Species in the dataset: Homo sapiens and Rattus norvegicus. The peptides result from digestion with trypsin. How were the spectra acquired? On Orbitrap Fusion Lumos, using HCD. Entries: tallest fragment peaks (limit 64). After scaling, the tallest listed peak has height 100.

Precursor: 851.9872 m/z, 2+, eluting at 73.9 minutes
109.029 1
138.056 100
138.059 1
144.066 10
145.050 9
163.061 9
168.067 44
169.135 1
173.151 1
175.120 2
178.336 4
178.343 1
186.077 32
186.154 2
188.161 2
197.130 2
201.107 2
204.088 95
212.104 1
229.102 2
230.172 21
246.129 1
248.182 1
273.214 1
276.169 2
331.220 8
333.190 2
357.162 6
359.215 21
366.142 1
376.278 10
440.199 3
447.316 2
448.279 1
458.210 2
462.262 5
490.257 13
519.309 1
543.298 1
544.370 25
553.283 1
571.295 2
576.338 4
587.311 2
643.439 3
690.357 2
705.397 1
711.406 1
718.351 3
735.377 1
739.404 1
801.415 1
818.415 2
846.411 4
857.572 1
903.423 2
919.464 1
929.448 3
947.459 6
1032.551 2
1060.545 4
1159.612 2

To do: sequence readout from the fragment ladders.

Precursor record: m/z 851.9872 | charge 2+ | neutral mass 1701.960 Da.

y ladder from the C-terminus, baseline water + proton = 19.018:
y1 376.278: +357.260 = K(+229.16)
y2 447.316: +71.038 = A
y3 544.370: +97.054 = P
y4 643.439: +99.069 = V
y6 857.572: +214.133 = a gap that may be L/I + T (this step gives no order)
From: last y ion; to: whole peptide (MH+); difference: 845.40 = an unassigned stretch

With a proton (1.007) as the starting point, the b ladder from the N-terminus reads:
b1 359.215: +358.208 = E with the terminal +229.16
b2 490.257: +131.042 = M
b3 587.311: +97.054 = P
b4 718.351: +131.040 = M
b5 846.411: +128.060 = Q
b6 947.459: +101.048 = T
b7 1060.545: +113.086 = L/I
b8 1159.612: +99.067 = V
Gap between the last b ion and the whole peptide (MH+, less water): 525.34 = an unassigned stretch

With a calculated mass of 1701.956 Da, (tmt)-EMPMQTLVPAK(tmt) is the matched peptide. The steps do not tell L from I, so the letters chosen there are not shown by the ladders.

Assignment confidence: 0.99
Fragment ions:
- 544.370: y3
- 359.215: b1
- 230.172: whole tag
- 490.257: b2
- 376.278: y1
- 331.220: a1
- 947.459: b6
- 357.162: internal PMQ
- 462.262: a2
- 846.411: b5
- 1060.545: b7
- 643.439: y4
- 718.351: b4
- 929.448: b6-H2O
- 458.210: internal PMQT
- 818.415: a5
- 587.311: b3
- 1159.612: b8
- 1032.551: a7
- 447.316: y2
- 690.357: a4
- 571.295: internal PMQTL
- 919.464: a6
- 857.572: y6